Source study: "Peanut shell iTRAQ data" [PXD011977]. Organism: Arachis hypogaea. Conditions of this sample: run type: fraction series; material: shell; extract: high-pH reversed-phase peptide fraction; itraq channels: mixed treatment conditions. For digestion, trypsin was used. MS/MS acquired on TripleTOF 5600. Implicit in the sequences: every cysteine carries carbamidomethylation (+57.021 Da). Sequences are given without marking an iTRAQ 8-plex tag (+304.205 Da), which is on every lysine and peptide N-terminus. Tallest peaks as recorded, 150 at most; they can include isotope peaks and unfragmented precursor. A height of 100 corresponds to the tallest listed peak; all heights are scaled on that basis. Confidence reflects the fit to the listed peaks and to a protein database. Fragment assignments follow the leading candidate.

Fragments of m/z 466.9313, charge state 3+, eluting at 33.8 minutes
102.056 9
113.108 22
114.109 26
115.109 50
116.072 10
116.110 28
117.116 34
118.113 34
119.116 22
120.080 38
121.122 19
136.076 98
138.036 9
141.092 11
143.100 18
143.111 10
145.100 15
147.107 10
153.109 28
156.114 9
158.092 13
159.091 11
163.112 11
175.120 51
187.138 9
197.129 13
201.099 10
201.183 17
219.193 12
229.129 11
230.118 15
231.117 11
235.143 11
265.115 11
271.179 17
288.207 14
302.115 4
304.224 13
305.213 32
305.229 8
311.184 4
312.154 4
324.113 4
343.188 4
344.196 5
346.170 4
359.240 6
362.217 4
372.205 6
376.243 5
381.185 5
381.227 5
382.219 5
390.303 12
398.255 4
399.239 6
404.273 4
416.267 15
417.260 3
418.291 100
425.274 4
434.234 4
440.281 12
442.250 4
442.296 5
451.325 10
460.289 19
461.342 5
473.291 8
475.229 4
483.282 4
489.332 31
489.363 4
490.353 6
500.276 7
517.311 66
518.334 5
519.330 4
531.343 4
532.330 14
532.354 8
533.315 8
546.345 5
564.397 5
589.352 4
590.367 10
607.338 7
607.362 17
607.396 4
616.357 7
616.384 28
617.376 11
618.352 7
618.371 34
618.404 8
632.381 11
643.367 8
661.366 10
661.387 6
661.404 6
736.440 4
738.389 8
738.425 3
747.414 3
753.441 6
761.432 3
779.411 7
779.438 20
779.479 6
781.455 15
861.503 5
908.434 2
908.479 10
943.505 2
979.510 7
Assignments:
m/z 175.120: y1
m/z 359.240: y3
m/z 460.289: y4
m/z 607.362: y5
m/z 738.389: y6
m/z 418.291: b1
m/z 532.330: b2
m/z 661.387: b3
m/z 158.092: y1-17
m/z 229.129: y2-17
m/z 589.352: y5-18
m/z 643.367: b3-18
m/z 390.303: a1
m/z 102.056: imm. E
m/z 305.213: whole tag
m/z 113.108: tag reporter
m/z 114.109: tag reporter
m/z 115.109: tag reporter
m/z 116.110: tag reporter
m/z 117.116: tag reporter
m/z 118.113: tag reporter
m/z 119.116: tag reporter
m/z 121.122: tag reporter
What it could be:
1) INEMFTIAR [0.99]
Theoretical neutral mass: 1397.7644 Da | Bonds covered: 7 of 8 | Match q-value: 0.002